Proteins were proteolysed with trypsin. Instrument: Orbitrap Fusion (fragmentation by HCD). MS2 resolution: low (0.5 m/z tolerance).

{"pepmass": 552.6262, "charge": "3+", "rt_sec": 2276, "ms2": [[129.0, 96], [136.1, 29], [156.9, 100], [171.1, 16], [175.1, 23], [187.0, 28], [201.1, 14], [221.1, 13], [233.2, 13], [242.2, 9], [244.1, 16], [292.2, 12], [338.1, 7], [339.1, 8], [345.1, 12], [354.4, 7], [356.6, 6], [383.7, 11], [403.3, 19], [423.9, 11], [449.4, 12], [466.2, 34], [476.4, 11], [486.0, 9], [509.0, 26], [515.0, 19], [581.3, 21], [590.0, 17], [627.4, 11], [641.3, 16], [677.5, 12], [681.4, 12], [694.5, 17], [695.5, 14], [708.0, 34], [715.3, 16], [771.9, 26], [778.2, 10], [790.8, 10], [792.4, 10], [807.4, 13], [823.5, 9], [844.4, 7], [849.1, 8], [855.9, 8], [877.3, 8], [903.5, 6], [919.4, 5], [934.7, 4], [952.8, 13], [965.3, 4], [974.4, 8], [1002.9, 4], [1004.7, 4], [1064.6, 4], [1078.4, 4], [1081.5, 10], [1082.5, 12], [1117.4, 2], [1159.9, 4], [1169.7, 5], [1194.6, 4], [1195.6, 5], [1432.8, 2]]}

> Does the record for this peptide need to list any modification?
Negative.

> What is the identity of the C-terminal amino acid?
Lysine (K)

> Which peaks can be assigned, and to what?
466.2 -> y(3), 581.3 -> y(4), 694.5 -> y(5), 823.5 -> y(6), 1081.5 -> y(8), 1194.6 -> y(9), 708.0 -> y(11) 2+, 771.9 -> y(12) 2+, 515.0 -> y(12) 3+, 242.2 -> b(2), 129.0 -> y(1)-H2O, 403.3 -> y(6)-H2O 2+, 1064.6 -> y(8)-NH3, 677.5 -> b(11) 2+ or y(5)-NH3, 136.1 -> imm(Y)

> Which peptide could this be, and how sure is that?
{"IKGYLEEELDYRK": "confident"}

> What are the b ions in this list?
b2.

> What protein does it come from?
Janus kinase and microtubule interacting protein 2 (Jakmip2, D3YXK0), residues 694 to 706.

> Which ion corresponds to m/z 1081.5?
The peak at m/z 1081.5 is the ion y(8), which here means the last 8 residues (EEELDYRK), charge 1+.